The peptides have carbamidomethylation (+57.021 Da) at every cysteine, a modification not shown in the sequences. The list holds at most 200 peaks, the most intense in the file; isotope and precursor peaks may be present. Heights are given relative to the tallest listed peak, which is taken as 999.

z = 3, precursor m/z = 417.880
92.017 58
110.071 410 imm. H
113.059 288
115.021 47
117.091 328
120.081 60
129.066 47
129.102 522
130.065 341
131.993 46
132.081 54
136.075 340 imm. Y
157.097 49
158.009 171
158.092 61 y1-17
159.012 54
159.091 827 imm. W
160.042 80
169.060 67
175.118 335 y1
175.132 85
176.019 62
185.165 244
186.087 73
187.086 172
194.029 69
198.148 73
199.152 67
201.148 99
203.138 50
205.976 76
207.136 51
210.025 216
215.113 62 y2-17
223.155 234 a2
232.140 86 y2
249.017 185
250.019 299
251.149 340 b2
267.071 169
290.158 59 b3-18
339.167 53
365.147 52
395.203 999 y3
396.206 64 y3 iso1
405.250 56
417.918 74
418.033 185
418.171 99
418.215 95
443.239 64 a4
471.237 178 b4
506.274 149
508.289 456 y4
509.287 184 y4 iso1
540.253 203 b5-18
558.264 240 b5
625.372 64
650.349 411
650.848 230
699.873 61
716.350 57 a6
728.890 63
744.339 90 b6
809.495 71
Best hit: HLGYSWLYGR (almost certain, 99%)
Formula: C60H82N16O14
From protein: UPF0312 protein PA0423 (PA0423, Q9I690)
Residues whose order the peaks leave open: H1-L2, G3-Y4

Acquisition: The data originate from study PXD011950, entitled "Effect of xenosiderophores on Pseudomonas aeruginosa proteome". Taxonomy: Pseudomonas aeruginosa PAO1. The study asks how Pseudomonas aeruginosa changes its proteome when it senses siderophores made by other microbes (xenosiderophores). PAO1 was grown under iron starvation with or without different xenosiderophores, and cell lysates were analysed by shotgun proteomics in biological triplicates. Digestion of the proteins employed trypsin. Run on Q Exactive.